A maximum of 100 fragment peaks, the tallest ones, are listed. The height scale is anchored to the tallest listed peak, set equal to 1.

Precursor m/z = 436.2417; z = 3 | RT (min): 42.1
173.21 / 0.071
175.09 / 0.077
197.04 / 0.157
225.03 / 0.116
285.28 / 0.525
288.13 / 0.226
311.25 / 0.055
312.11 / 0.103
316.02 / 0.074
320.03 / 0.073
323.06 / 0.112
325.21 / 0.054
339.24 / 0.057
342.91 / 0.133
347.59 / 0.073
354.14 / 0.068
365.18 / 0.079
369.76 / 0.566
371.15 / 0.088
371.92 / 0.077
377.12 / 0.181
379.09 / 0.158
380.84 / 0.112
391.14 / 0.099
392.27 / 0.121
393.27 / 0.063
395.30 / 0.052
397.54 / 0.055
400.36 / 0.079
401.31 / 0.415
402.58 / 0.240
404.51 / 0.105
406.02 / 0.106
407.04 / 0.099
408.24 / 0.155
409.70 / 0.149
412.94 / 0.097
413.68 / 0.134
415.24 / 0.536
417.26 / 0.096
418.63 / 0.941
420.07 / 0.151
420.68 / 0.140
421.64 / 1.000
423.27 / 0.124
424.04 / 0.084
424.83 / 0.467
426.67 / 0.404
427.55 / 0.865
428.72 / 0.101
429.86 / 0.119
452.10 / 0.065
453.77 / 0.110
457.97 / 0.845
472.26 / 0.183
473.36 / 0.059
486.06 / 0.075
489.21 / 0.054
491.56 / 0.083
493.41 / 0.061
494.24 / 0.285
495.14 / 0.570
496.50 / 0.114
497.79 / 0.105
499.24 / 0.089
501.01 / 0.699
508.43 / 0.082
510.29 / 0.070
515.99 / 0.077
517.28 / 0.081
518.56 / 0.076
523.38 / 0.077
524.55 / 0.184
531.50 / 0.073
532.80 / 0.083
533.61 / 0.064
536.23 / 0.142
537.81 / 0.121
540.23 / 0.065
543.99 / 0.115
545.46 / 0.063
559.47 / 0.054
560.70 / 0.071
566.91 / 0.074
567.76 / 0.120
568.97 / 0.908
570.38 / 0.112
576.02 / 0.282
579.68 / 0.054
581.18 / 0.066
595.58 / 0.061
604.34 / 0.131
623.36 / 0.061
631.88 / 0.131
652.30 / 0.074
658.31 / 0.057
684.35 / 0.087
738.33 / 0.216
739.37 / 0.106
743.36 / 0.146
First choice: VSH[+57.0215]IEDPALIR, probability 0.60 / [+57.0215]-VSHIEDPALIR, probability 0.05
Annotated peaks, taking the likeliest candidate:
y1	175.09
y2	288.13
y3	401.31
y4	472.26
y5++	285.28
y6	684.35
y6++	342.91
y10++	604.34
b4	494.24
b5	623.36
b5++	312.11
b6	738.33
b6++	369.76
b7++	418.63
b8++	453.77
b9++	510.29
b10++	566.91
y4 iso1	473.36
b6 iso1	739.37

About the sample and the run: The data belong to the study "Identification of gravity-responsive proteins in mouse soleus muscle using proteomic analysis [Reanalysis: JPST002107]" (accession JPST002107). The sample was obtained from Mus musculus. Recorded for this sample: strain: C57BL/6J; material: soleus muscle; treatment: hypergravity. The protein sample was treated with trypsin for digestion. Instrument for these spectra: LTQ Orbitrap Elite. Fragment m/z values are accurate only to about 0.5.